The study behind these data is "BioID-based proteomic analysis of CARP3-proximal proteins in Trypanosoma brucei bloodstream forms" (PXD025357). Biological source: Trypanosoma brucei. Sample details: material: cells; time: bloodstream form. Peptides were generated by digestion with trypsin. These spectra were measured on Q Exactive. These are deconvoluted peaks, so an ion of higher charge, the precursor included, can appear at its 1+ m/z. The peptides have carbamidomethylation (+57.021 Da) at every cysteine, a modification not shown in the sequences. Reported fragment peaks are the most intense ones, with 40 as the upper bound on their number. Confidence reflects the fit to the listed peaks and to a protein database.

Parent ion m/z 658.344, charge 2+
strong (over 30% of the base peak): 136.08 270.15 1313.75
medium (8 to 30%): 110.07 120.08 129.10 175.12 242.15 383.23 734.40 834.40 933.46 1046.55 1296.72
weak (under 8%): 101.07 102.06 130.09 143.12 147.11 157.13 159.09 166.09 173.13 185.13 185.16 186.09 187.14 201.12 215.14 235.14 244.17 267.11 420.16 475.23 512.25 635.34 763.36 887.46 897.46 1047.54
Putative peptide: [+27.9949]-AAVIVANHYAMK
Certainty: 75%
Fragment annotation:
- immonium H, 110.07
- y1-H2O+, 129.10
- y1-NH3+, 130.09
- immonium Y, 136.08
- y1+, 147.11
- a3+, 242.15
- b3+, 270.15
- b4+, 383.23
- y4+, 512.25
- y6+, 763.36
- y7+, 834.40
- y8+, 933.46
- y9+, 1046.55